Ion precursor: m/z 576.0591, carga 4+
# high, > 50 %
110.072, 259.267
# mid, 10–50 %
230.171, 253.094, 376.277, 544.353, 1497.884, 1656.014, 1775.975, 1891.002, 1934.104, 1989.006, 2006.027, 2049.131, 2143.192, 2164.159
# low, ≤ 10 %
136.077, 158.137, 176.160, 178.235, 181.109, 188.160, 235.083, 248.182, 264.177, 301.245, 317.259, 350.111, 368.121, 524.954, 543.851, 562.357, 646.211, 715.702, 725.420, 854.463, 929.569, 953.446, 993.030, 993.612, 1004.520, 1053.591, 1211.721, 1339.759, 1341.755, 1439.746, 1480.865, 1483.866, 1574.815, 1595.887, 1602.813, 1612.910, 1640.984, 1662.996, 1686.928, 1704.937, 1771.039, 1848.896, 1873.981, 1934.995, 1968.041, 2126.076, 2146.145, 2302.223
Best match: HDDYDSK(tmt)K(tmt)EYWK(tmt) - near certain
Mods: a TMT 6/10/11-plex tag on K7, a TMT 6/10/11-plex tag on K8 and a TMT 6/10/11-plex tag on K12; Formula: C97[13C]12H160N21[15N]3O30; Monoisotopic mass: 2300.2046 Da; Matched intensity: 45%; Bond coverage: 10 of 11; Measured neutral mass: 2300.207 Da
Peak assignments: H immonium 110.072; Y immonium 136.077; intact tag 230.171; b2-H2O 235.083; b2 253.094; b3-H2O 350.111; b3 368.121; y1 376.277; y2 562.357; b5 646.211; y3 725.420; y4 854.463; y5 1211.721; y7 1656.014; y8 1771.039; y9 1934.104; y10 2049.131; y11-H2O 2146.145; y11 2164.159

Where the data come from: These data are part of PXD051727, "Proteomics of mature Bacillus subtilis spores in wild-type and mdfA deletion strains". The biological material was derived from Bacillus subtilis PY79. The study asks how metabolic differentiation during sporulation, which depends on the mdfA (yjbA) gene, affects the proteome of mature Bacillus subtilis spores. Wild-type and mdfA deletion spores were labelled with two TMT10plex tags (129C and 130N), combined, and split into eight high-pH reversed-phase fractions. Recorded for this sample: strain: PY79; material: mature spores; extract: high pH reversed-phase peptide fraction; fraction: 4. Proteins were subjected to digestion with trypsin. The instrument in this experiment was Orbitrap Fusion.